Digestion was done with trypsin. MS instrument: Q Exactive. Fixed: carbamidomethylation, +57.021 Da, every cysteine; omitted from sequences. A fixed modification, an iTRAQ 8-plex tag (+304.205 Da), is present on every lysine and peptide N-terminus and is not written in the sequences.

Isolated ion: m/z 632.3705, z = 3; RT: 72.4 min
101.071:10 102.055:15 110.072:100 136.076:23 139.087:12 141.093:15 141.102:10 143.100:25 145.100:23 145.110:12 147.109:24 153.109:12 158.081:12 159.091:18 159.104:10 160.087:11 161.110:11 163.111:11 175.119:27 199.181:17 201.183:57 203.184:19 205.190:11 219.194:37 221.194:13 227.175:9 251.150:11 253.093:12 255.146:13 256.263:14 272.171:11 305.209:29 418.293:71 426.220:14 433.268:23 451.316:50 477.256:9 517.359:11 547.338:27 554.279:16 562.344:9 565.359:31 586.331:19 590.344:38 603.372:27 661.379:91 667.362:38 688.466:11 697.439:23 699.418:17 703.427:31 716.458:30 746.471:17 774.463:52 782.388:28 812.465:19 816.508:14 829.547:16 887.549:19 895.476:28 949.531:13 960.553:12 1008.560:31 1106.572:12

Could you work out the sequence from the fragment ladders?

Neutral precursor mass: 1894.090 Da, from m/z 632.3705 at charge 3+.

From a start of water plus a proton (19.018), the y ions read from the C-terminal end:
y1 175.119: +156.101 = R
y3 426.220: +251.101 = possibly H + N (order not shown)
y4 554.279: +128.059 = Q
y5 667.362: +113.083 = L/I
y6 782.388: +115.026 = D
y7 895.476: +113.088 = L/I
y8 1008.560: +113.084 = L/I
Interval from the last y ion to the full peptide (MH+): 886.54 = an unresolved gap

Starting from a proton (1.007), the b series reads from the N-terminus:
b1 418.293: +417.286 = L/I with the terminal +304.21
b2 547.338: +129.045 = E
b3 661.379: +114.041 = N
b4 774.463: +113.084 = L/I
b5 887.549: +113.086 = L/I

Partial sequence: LENLLLLDLQ(251.101 Da)R. Leu and Ile weigh the same, so both are written L.

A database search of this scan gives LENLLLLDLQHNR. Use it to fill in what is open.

251.101: HN, 251.102 by calculation
Total: 1894.094 Da calculated, 1894.090 Da from the precursor.

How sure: 0.99
Labelled peaks: imm. Q at 101.07, imm. E at 102.06, imm. H at 110.07, y(1) at 175.12, b(1) at 418.29, y(3) at 426.22, b(2) at 547.34, y(4) at 554.28, b(3) at 661.38, y(5) at 667.36, a(4) at 746.47, b(4) at 774.46, y(6) at 782.39, b(5) at 887.55, y(7) at 895.48, y(8) at 1008.56